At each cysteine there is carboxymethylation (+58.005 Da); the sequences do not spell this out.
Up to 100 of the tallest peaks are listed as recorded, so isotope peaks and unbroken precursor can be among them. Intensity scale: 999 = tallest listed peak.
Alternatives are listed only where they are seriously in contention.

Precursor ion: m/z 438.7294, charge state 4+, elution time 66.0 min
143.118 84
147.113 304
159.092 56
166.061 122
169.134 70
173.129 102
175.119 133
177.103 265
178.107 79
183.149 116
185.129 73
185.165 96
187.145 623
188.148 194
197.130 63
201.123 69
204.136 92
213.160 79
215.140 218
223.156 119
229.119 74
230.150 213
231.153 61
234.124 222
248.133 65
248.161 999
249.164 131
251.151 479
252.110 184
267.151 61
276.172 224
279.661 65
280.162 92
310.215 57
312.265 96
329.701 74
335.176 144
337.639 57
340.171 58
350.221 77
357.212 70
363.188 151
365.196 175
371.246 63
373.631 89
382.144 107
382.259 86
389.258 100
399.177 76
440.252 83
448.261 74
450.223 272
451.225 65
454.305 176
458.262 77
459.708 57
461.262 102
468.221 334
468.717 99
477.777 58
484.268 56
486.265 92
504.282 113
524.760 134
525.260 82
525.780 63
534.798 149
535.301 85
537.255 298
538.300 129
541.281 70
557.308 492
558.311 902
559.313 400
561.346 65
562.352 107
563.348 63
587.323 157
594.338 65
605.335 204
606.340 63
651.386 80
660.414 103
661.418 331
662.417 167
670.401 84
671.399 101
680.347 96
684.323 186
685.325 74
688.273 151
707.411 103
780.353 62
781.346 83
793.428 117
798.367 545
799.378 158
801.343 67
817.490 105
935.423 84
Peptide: FKLDTVLHNFSSDTK (99%)
PTMs: none
Chemical formula: C79H122N20O25
Calculated monoisotopic mass: 1750.8890 Da
Precursor mass error: -0.3 ppm
Measured neutral mass: 1750.888 Da
Peak assignments:
ion	m/z
y1 +K	147.113
y2 +T	248.161
y3 +D	363.188
y4 +S	450.223
y5 +S	537.255
y6 +F	684.323
y7 +N	798.367
y8 +H	935.423
y8 2+	468.221
y9 2+ +L	524.760
b2 +FK	276.172
b3 +L	389.258
b4 +D	504.282
b5 +T	605.335
b7 +VL	817.490
b8 2+ +H	477.777
b9 2+ +N	534.798
y2-H2O	230.150
y7-H2O	780.353
y7-NH3	781.346
y8-NH3 2+	459.708
b3-H2O	371.246
b5-H2O	587.323
int. VLH	350.221
int. KLD	357.212
int. LHN	365.196
int. HNF	399.177
int. KLDT	458.262
y2-H2O isotope	231.153
y2 isotope	249.164
y4 isotope	451.225
y9 2+ isotope	525.260
b9 2+ isotope	535.301
b5 isotope	606.340
y6 isotope	685.325
y7 isotope	799.378
Probable second peptide in the scan: TLVLLMGK, 2+, precursor 437.77. Ions: y2 204.136, b2 215.140, y3 335.176, y4 448.261, y5 561.346, y6 660.414

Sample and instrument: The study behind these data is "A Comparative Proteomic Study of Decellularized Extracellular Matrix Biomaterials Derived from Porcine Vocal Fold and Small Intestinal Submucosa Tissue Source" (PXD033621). Taxon: Sus scrofa. Experimental condition: material: vocal fold; treatment: decellularized. The protease used was trypsin. Mass spectrometer: Orbitrap Fusion.